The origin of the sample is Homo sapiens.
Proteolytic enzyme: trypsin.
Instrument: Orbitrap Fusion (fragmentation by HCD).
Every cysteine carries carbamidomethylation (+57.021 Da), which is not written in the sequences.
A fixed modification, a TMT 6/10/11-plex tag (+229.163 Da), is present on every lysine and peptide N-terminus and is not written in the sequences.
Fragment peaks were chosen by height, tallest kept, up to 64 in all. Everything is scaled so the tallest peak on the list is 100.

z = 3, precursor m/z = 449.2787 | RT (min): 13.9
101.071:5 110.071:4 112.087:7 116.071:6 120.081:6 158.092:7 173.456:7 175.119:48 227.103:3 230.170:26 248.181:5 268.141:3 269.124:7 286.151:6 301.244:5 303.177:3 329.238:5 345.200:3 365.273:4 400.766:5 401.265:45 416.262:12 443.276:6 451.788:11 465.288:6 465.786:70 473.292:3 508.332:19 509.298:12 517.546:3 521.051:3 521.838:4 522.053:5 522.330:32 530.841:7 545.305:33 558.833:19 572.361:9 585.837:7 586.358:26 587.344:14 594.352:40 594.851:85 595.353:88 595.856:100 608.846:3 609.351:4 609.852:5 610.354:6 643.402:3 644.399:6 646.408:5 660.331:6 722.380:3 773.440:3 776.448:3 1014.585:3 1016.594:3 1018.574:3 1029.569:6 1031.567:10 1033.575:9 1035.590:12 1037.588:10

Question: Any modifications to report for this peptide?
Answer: No, none.

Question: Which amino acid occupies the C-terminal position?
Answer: Arginine (R).

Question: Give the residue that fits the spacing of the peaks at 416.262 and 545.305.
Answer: Here the gap is 129.043, a match for glutamate (E) with its residue mass of 129.043.

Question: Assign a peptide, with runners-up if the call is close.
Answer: VKDEIQR (prob. 99%)

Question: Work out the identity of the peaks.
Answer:
imm. Q 101.07
imm. R-NH3 112.09
y1-NH3 158.09
y1 175.12
whole tag 230.17
y2-NH3 286.15
a1 301.24
y2 303.18
b1 329.24
b3++ 401.27
y3 416.26
parent-H2O+++ 443.28
b4++ 465.79
y6++ 509.30
b5++ 522.33
y4 545.31
b6++ 586.36
y5 660.33